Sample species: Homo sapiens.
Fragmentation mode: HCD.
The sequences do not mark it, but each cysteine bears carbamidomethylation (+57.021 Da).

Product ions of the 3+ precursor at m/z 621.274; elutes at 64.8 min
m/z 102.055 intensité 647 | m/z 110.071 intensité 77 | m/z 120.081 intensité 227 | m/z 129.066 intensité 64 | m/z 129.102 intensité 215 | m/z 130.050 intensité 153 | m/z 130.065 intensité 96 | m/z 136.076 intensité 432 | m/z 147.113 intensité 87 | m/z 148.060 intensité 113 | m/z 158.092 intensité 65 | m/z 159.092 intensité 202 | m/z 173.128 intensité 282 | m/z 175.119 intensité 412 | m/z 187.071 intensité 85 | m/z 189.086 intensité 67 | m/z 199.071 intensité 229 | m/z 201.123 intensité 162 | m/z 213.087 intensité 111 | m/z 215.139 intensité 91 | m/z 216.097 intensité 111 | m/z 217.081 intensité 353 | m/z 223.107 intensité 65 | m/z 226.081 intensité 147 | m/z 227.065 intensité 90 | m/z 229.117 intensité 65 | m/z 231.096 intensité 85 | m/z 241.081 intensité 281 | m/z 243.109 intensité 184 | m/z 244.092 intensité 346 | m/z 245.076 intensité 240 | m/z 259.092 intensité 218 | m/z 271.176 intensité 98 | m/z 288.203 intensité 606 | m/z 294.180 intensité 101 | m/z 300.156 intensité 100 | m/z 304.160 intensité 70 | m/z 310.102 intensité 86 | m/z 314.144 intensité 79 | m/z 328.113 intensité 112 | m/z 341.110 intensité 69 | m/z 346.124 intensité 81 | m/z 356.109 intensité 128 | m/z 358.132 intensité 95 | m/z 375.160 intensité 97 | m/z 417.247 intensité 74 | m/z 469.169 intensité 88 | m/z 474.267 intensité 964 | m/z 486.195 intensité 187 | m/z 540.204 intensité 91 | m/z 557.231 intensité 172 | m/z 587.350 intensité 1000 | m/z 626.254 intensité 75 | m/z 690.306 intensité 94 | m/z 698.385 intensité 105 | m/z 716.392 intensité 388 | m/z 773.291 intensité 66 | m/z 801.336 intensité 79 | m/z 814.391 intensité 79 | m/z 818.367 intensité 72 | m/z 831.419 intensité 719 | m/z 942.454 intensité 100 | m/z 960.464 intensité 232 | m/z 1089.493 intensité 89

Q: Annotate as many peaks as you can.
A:
* 175.119 = y1
* 288.203 = y2
* 417.247 = y3
* 474.267 = y4
* 587.350 = y5
* 294.180 = y5^2
* 716.392 = y6
* 831.419 = y7
* 960.464 = y8
* 244.092 = b2
* 358.132 = b3
* 486.195 = b4
* 557.231 = b5
* 158.092 = y1-17
* 271.176 = y2-17
* 698.385 = y6-18
* 814.391 = y7-17
* 942.454 = y8-18
* 226.081 = b2-18
* 227.065 = b2-17
* 341.110 = b3-17
* 469.169 = b4-17
* 540.204 = b5-17
* 626.254 = b6-18
* 216.097 = a2
* 187.071 = internal GE
* 189.086 = internal SE-28
* 199.071 = internal SE-18
* 217.081 = internal SE
* 231.096 = internal EE-28
* 241.081 = internal EE-18
* 243.109 = internal NQ
* 245.076 = internal ED
* 259.092 = internal EE
* 300.156 = internal ELG
* 314.144 = internal NQA
* 328.113 = internal SEE-18
* 346.124 = internal SEE
* 102.055 = immonium E

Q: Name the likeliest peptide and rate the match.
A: NENQASEEEDELGELR (0.99)

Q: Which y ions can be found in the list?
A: y1, y2, y3, y4, y5, y6, y7 and y8.

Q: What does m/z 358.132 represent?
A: m/z 358.132 is labelled b3, which refers to the first 3 residues (NEN), charge 1+.